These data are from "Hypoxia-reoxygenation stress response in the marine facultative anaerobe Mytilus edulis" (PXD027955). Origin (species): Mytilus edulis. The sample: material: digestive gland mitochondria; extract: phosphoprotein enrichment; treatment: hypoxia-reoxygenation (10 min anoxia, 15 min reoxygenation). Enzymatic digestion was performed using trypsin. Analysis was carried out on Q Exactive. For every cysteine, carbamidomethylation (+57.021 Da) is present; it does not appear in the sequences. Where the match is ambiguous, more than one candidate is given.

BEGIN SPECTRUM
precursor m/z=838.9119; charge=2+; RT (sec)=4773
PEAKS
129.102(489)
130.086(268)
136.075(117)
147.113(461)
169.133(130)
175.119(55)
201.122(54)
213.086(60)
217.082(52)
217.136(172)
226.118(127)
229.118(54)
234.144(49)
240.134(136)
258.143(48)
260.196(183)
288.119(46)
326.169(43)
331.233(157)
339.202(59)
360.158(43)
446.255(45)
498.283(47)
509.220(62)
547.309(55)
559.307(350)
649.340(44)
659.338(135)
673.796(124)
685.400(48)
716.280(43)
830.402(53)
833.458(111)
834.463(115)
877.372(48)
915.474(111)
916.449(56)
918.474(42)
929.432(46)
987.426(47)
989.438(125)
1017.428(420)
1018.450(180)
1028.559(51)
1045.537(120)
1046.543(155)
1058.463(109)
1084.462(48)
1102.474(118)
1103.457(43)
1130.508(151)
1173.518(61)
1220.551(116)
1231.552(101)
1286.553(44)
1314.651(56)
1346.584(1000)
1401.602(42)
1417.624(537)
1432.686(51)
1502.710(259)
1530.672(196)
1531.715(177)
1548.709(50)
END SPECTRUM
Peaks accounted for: {"147.11": "y1", "260.20": "y2", "331.23": "y3", "446.26": "y4", "547.31": "y5", "918.47": "y8", "659.34": "y11++", "1432.69": "y12", "360.16": "b3", "1017.43": "b8", "509.22": "b8++", "1130.51": "b9", "1231.55": "b10", "1346.58": "b11", "673.80": "b11++", "1417.62": "b12", "129.10": "y1-H2O", "130.09": "y1-NH3", "217.14": "a2", "989.44": "a8", "830.40": "precursor-NH3++", "217.08": "internal TD", "288.12": "internal TDA"}
Rank 1: LMDENREEITDALK
Conf.: 99%
Modifications: none
Mass error: +0.3 ppm
Explained intensity: 56%
Bond coverage: 9 of 13
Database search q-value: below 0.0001
Observed mass: 1675.809 Da